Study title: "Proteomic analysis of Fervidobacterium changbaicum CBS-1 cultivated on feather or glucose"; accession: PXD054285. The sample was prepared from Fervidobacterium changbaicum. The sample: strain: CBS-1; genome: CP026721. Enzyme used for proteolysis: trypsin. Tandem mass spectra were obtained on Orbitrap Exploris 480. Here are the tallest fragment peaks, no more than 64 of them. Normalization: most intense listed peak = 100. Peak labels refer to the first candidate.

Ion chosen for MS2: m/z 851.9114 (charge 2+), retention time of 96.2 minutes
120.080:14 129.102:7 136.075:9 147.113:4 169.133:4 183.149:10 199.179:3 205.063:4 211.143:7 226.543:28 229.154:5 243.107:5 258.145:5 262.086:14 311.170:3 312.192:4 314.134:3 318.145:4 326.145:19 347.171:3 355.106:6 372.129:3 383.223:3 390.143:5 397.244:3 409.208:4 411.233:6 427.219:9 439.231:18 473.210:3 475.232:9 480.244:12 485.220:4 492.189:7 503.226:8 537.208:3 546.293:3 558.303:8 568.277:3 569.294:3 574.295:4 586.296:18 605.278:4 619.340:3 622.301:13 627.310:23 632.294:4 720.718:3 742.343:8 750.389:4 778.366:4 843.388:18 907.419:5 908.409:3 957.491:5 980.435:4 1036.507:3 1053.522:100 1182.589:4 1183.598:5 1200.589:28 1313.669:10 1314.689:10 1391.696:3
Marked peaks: 147.113 = y1 +K, 480.244 = y4 +GFE, 627.310 = y5 +F, 742.343 = y6 +D, 843.388 = y7 +T, 1053.522 = y9 +PI, 1200.589 = y10 +F, 1313.669 = y11 +L, 243.107 = b4, 390.143 = b5 +M[Oxidation], 503.226 = b6 +L, 129.102 = y1-H2O, 258.145 = y2-H2O, 1036.507 = y9-NH3, 1182.589 = y10-H2O, 326.145 = b5-CH4SO, 372.129 = b5-H2O, 439.231 = b6-CH4SO, 485.220 = b6-H2O, 586.296 = b7-CH4SO, 632.294 = b7-H2O, 475.232 = a6, 183.149 = int PI-CO, 205.063 = int GM[Oxidation], 211.143 = int PI, 262.086 = int GGM[Oxidation], 312.192 = int PIT, 318.145 = int GM[Oxidation]L, 427.219 = int PITD, 120.080 = immonium F, 1183.598 = y10-H2O M+1
Match: GAGGM[Oxidation]LFPITDFGFEK [firm, 99%]
Modified residues: oxidation on M5
Elemental formula: C79H115N17O23S
Theoretical neutral mass: 1701.8072 Da
Precursor error: +0.6 ppm
Cleavages seen: 9 of 15
Protein match: Outer membrane protein beta-barrel domain-containing protein (CBS1_02280, A0ABX5QQQ7)
Observed mass: 1701.808 Da
Residues whose order the peaks leave open: G1-G4, P8-I9, G13-E15